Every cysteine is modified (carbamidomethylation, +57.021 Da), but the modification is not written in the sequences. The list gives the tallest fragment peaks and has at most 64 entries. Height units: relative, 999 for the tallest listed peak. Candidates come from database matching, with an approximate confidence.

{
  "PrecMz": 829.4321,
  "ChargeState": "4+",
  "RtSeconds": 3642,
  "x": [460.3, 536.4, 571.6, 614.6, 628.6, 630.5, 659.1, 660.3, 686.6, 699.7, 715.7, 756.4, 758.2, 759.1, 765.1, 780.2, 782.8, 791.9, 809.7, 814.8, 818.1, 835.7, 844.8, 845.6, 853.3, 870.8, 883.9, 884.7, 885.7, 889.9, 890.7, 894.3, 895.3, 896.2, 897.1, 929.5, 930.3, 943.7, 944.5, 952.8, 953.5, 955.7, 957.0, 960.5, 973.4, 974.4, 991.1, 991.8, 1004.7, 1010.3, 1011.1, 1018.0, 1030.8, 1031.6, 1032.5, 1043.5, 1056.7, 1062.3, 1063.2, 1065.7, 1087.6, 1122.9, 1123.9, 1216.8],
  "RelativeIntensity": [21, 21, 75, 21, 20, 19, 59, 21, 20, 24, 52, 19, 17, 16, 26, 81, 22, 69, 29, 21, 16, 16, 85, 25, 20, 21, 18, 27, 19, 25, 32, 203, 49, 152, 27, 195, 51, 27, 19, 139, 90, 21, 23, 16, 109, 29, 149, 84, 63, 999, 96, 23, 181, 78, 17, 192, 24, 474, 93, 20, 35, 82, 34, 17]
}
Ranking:
1. MGVGDAVQNAKAIDSAVEELTFIAGQKPVVTR (prob. 99%)
Molecular formula: C144H240N40O47S
Calculated mass: 3313.7340 Da
Mass error: -10.5 ppm
Intensity explained: 63%
Backbone bonds with an ion: 13 of 31
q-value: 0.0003
From protein: Large ribosomal subunit protein uL5 (rplE, P12877)
Organism: Bacillus subtilis
Observed mass: 3313.699 Da
Peptide ends: one end was not made by the enzyme
Order not shown by the fragments: G2-V3, G4-D5, A6-V7, Q8-K11, A12-I13, E19-I23, G25-R32
Ions assigned: y8 (884.7), y9 (955.7), y14++ (780.2), y15++ (844.8), y16++ (894.3), y17++ (929.5), y18++ (973.4), y19++ (1030.8), y21++ (1122.9), y25+++ (896.2), y27+++ (952.8), y29+++ (1010.3), y31+++ (1062.3), b5 (460.3), b11++ (536.4), b16++ (765.1), b20-H2O++ or y28+++ (991.1), y8 isotope (885.7)

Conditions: Derived from Bacillus subtilis subsp. subtilis str. 168. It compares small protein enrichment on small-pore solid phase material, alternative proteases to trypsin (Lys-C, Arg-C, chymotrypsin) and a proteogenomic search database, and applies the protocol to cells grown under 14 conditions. Experimental condition: strain: 168 trp+; material: cells (intracellular proteins); extract: Arg-C digest; method: LTQ Orbitrap Elite, CID. Digestion was done with trypsin. Fragmentation was done with CID. Fragments were measured at unit resolution, so match them within 0.5 m/z.